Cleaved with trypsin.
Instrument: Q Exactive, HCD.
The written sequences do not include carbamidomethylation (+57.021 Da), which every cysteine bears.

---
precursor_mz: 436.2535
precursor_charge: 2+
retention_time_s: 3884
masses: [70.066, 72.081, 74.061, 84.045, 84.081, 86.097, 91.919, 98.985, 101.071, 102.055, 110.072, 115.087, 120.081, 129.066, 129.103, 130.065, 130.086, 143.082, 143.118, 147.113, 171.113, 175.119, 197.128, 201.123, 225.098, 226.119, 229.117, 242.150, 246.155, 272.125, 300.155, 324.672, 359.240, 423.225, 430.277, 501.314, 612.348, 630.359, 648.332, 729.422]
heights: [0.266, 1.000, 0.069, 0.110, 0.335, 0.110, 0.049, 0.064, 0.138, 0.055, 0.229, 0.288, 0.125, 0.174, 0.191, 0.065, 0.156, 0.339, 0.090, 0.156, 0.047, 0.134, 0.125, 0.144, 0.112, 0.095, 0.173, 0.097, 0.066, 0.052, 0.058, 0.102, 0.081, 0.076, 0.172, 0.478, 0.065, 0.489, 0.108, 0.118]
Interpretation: AAVEAAIAR
Assignment confidence: 0.99
Modifications: none | Molecular formula: C37H66N12O12 | Calculated mass: 870.4923 Da | Mass error: +0.2 ppm | Share of listed intensity explained: 61% | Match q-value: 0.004 | Observed mass: 870.492 Da
Fragment annotation: y1 at 175.119; y2 at 246.155; y3 at 359.240; y4 at 430.277; y5 at 501.314; y6 at 630.359; y7 at 729.422; b2 at 143.082; b3 at 242.150; y6-H2O at 612.348; a2 at 115.087; int AV-CO at 143.118; int AV at 171.113; int VE-CO at 201.123; int VE at 229.117; int EAA at 272.125; int AVE at 300.155; imm. V at 72.081; imm. E-H2O at 84.045; imm. L/I at 86.097; imm. E at 102.055